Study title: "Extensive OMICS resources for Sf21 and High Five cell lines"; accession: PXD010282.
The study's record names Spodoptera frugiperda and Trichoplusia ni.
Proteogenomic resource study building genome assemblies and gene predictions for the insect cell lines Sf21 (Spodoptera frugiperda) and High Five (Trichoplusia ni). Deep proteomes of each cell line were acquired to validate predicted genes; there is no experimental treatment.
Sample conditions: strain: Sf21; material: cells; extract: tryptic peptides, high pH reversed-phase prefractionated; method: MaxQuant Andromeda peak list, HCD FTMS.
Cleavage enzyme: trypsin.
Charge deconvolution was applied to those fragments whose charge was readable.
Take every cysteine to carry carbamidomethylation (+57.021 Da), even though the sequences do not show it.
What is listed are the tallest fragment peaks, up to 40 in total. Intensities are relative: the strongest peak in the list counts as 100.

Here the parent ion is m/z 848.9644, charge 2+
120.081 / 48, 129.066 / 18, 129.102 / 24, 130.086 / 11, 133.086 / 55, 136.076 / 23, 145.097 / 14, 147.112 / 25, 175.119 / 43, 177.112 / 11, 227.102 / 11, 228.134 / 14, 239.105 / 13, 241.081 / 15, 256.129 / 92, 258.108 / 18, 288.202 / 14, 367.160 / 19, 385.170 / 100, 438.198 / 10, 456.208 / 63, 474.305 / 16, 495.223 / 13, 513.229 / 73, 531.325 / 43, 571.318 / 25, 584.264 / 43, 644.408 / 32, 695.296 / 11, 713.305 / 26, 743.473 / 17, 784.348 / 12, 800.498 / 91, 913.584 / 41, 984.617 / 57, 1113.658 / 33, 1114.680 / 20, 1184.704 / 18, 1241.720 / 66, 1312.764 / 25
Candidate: (+27.99)-VQEAGAEALGVIGSVIR (strong)
Elemental formula: C73H125N21O25; Calculated mass: 1695.9155 Da; Matched intensity: 78%; Bond coverage: 14 of 16; Order not shown by the fragments: V1-Q2, S14-V15
Interpreted peaks:
175.119 y1
288.202 y2
474.305 y4
531.325 y5
644.408 y6
743.473 y7
800.498 y8
913.584 y9
984.617 y10
1113.658 y11
1184.704 y12
1241.720 y13
1312.764 y14
256.129 b2
385.170 b3
456.208 b4
513.229 b5
584.264 b6
713.305 b7
784.348 b8
239.105 b2-NH3
367.160 b3-H2O
438.198 b4-H2O
495.223 b5-H2O
695.296 b7-H2O
228.134 a2
129.066 int AG
258.108 int QE